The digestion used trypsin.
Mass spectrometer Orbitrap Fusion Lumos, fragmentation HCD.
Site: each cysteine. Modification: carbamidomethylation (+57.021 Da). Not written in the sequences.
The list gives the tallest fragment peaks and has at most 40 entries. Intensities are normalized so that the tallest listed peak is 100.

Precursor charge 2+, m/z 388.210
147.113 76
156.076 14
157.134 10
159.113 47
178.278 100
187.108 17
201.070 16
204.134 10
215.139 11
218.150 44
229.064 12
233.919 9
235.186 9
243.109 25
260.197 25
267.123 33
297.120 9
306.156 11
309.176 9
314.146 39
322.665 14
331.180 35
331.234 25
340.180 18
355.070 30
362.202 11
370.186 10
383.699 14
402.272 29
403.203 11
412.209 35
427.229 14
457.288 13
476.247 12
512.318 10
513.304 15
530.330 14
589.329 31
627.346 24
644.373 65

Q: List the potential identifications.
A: MNQALAK
Posterior probability: 0.99

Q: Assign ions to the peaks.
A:
147.113 y1
218.150 y2
331.234 y3
402.272 y4
530.330 y5
644.373 y6
513.304 y5-17
627.346 y6-17
229.064 b2-17
314.146 int. NQA
427.229 int. NQAL

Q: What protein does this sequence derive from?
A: HAUS augmin-like complex subunit 2 (HAUS2, Q9NVX0, Homo sapiens), residues 166 to 172.

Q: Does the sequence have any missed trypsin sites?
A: No, none.